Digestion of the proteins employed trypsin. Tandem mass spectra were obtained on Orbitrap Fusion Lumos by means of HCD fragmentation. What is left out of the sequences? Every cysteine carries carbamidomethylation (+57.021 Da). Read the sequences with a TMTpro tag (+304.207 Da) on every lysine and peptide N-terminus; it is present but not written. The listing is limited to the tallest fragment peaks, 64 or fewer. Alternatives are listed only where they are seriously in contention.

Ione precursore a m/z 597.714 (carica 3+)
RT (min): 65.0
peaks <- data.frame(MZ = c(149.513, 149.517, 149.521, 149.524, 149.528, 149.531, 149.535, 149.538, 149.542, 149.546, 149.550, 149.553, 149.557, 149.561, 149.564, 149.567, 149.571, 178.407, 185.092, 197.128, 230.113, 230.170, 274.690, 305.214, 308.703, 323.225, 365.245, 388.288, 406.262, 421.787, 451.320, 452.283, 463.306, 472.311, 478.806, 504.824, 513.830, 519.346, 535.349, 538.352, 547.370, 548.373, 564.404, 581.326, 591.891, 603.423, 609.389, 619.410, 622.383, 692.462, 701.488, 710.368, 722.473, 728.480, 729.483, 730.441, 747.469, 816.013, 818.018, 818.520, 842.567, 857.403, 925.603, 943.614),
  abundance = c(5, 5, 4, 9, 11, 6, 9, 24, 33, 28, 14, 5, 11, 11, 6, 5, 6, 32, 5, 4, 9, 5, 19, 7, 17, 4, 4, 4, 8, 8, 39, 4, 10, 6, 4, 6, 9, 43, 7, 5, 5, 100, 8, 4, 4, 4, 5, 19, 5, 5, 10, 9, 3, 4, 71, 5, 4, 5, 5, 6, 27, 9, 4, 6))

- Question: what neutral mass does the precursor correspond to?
  Neutral mass = 3 × (m/z − 1.00728) = 1790.120 Da.

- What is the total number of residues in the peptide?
  Number of residues: 11.

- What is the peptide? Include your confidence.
  TLPILTTQAPK
Estimated confidence: confident, 99%

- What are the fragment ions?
  - 451.320: y1
- 548.373: y2
- 274.690: y2^2
- 619.410: y3
- 747.469: y4
- 406.262: b1
- 519.346: b2
- 729.483: b4
- 842.567: b5
- 943.614: b6
- 730.441: y4-NH3
- 925.603: b6-H2O
- 701.488: a4
- 230.113: internal TQ
- 305.214: cleaved tag

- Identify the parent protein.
  Collagen alpha-1(XII) chain (COL12A1, Q99715), residues 1743 to 1753.